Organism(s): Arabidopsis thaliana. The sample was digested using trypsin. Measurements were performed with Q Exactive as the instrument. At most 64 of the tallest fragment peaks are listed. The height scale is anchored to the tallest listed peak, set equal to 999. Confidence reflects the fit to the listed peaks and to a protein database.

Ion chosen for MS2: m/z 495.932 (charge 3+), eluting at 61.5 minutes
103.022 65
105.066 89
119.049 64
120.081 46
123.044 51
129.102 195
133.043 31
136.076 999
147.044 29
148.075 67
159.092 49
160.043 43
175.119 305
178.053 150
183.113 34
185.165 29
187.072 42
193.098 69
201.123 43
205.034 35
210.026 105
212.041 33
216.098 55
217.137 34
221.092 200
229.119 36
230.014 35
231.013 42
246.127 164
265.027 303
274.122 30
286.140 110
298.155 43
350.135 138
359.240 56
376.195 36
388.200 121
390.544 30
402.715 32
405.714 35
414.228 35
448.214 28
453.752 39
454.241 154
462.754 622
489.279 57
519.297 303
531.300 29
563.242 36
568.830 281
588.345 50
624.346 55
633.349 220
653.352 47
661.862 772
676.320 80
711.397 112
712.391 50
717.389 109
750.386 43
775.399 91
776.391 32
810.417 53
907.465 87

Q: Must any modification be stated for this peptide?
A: No, nothing to report.

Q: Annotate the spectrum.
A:
175.119 → y1
414.228 → y7(2+)
462.754 → y8(2+)
519.297 → y9(2+)
568.830 → y10(2+)
633.349 → y11(2+)
661.862 → y12(2+)
221.092 → b2
350.135 → b3
712.391 → y6-H2O
810.417 → y7-NH3
405.714 → y7-NH3(2+)
453.752 → y8-H2O(2+)
454.241 → y8-NH3(2+)
624.346 → y11-H2O(2+)
653.352 → y12-NH3(2+)
193.098 → a2
187.072 → int. GE
201.123 → int. EV-CO
229.119 → int. EV
286.140 → int. GEV
136.076 → immonium Y

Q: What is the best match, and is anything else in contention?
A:
#1 YGEVLPPRQVGDR, probability 99%

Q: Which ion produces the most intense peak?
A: m/z 136.076 corresponds to immonium Y, i.e. the immonium ion of tyrosine.